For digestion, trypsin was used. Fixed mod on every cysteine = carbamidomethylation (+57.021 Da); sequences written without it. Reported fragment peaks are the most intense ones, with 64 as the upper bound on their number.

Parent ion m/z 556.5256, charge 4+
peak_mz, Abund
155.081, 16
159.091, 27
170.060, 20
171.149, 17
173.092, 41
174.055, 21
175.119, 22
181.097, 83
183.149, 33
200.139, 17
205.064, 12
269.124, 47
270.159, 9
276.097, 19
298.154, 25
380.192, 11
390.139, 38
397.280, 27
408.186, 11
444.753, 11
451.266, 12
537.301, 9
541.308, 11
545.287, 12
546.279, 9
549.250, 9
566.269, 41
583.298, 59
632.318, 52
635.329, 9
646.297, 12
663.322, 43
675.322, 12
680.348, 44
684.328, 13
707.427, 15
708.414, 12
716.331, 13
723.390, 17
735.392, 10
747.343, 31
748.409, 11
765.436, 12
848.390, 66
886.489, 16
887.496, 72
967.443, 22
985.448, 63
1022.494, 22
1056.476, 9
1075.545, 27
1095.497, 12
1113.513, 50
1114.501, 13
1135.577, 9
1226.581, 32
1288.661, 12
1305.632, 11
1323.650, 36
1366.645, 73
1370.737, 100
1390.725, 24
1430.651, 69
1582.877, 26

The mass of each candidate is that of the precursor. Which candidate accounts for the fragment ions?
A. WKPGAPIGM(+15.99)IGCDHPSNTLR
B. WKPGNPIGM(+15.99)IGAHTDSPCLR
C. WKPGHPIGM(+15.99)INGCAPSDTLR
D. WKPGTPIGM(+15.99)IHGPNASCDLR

B
Tally of matched b and y ions: 1 for A, 12 for B, 1 for C and 1 for D.

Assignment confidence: 99%
Fragment annotation: 1366.645: y13-CH4SO | 1430.651: y13 | 848.390: y7 | 985.448: y8 | 583.298: b5 | 632.318: y5 | 1113.513: y10 | 269.124: internal-PGN | 680.348: b6 | 663.322: b6-NH3 | 566.269: b5-NH3 | 1226.581: y11 | 747.343: y6 | 159.091: W immonium | 298.154: b2-NH3 | 967.443: y8-H2O | 175.119: y1 | 545.287: y4 | 1095.497: y10-H2O | 1056.476: y9